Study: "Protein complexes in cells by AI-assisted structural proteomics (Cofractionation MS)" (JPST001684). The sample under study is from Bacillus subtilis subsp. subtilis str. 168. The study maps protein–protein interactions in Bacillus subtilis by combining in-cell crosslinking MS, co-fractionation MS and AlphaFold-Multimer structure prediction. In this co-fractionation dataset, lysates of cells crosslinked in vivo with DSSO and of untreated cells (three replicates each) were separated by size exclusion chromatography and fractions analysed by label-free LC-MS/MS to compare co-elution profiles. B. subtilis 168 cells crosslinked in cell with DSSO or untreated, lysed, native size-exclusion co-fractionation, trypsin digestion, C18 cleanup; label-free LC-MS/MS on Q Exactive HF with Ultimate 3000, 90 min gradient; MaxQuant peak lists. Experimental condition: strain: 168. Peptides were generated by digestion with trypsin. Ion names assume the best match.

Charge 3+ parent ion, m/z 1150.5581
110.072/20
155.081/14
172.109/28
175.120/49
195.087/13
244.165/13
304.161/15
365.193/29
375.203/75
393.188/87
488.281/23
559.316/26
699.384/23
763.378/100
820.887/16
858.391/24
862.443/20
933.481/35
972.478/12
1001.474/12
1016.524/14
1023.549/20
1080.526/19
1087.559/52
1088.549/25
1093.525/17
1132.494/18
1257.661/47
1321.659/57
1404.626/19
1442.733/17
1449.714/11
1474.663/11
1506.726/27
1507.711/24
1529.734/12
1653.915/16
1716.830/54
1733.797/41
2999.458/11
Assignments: y1 = 175.120, y2 = 304.161, y3 = 375.203, y4 = 488.281, y5 = 559.316, y7 = 763.378, y8 = 862.443, y9 = 933.481, y10 = 1080.526, y13 = 1321.659, y14 = 1449.714, y15 = 1506.726, b4 = 393.188, b15 = 1474.663, b18 = 1733.797, b20²⁺ = 972.478, b23²⁺ = 1093.525, y10-CH4SO = 1016.524, y11-CH4SO = 1087.559, y13-CH4SO = 1257.661, y15-CH4SO = 1442.733, b18-H2O²⁺ = 858.391, b32-NH3²⁺ = 1529.734, a4 = 365.193, internal PG = 155.081, internal GH = 195.087, imm H = 110.072
Likeliest peptide: TPGHPEFGHTAGVDATTGPLGQGIAM[+15.9949]AVGM[+15.9949]AIAER
P(correct): 0.90
Molecular formula: C147H233N43O49S2
Theoretical neutral mass: 3448.6504 Da
Mass error: +0.6 ppm
Intensity explained: 76%
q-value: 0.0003
Species: Bacillus subtilis
Measured neutral mass: 3448.652 Da
Order taken from the database: T1-H4, P5-A15, T16-G18, P19-L20, I24-A25, G29-M30